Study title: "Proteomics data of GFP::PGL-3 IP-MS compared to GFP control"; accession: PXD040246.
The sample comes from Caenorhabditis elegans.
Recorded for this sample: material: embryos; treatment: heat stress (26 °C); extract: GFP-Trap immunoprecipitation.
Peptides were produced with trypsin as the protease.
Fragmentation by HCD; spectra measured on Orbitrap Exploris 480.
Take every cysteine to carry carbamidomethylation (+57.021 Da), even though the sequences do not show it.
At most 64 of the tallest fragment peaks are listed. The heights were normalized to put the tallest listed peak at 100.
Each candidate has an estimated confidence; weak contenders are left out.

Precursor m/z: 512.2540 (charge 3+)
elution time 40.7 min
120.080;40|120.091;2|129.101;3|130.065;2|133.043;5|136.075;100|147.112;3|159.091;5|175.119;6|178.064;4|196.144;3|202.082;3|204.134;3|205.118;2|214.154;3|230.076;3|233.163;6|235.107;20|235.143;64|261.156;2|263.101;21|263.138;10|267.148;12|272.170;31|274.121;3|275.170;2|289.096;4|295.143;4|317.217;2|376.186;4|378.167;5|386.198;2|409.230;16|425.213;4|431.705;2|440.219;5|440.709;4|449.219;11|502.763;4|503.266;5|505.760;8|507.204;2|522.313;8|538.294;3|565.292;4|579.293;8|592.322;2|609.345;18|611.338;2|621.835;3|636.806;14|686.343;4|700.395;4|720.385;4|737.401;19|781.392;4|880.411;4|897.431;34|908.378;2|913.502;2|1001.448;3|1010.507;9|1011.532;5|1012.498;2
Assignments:
mz,ion
136.075,Y immonium
235.143,a2
120.080,F immonium
897.431,y7
272.170,y2
263.101,internal-DF
235.107,internal-DF-CO
737.401,y6
609.345,y5
409.230,y3
636.806,y10²⁺
449.219,y7²⁺
263.138,b2
1010.507,y8
505.760,y8²⁺
579.293,y9²⁺
522.313,y4
233.163,internal-FL-CO
175.119,y1
133.043,C(cam) immonium
378.167,b3
440.219,y7-H2O²⁺
686.343,y11²⁺
289.096,internal-CQ
440.709,y7-NH3²⁺
880.411,y7-NH3
720.385,y6-NH3
376.186,internal-DFL
274.121,internal-LC
261.156,internal-FL
205.118,y3²⁺
592.322,y5-NH3
Putative peptide: YVDFLCQSIHPR
Certainty: very high
Lower-ranked matches: none in contention
Modified residues: only the fixed ones
Elemental formula: C69H103N19O19S
Monoisotopic mass: 1533.7398 Da
Explained intensity: 82%
Backbone bonds with an ion: 11 of 11
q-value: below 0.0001
Source protein: Exocyst complex component 5 (sec-10, Q18406)
Residues: 188-199
Precursor neutral mass: 1533.740 Da
Residues the ladder does not order: none